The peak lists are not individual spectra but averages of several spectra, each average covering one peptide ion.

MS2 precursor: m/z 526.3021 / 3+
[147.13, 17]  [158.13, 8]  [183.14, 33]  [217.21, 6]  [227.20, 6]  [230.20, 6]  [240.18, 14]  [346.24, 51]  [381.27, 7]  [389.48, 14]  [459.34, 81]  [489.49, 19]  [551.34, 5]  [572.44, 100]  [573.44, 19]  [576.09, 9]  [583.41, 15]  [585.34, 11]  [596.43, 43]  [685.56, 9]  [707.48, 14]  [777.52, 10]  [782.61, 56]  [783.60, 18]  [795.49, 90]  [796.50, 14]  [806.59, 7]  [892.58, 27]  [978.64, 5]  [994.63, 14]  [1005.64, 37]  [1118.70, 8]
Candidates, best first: {"AQNLRPDPIILGNR": "very strong, 99%"}
Mods: none
Backbone bonds with an ion: 7 of 13
Order taken from the database: A1-L4, P6-D7, G12-R14
Peak identities: 158.13: y1-NH3; 183.14: b2-NH3; 230.20: y4++; 346.24: y3; 389.48: b7-H2O++; 459.34: y4; 572.44: y5; 573.44: y5 isotope; 576.09: y10++; 583.41: b5; 685.56: y6; 777.52: b7-H2O; 782.61: y7; 783.60: y7 isotope; 795.49: b7; 796.50: b7 isotope; 892.58: b8; 994.63: y9; 1005.64: b9; 1118.70: b10

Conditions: Taxonomy: Zea mays. The experiment used HCD for fragmentation. Fragments were measured at unit resolution, so match them within 0.5 m/z.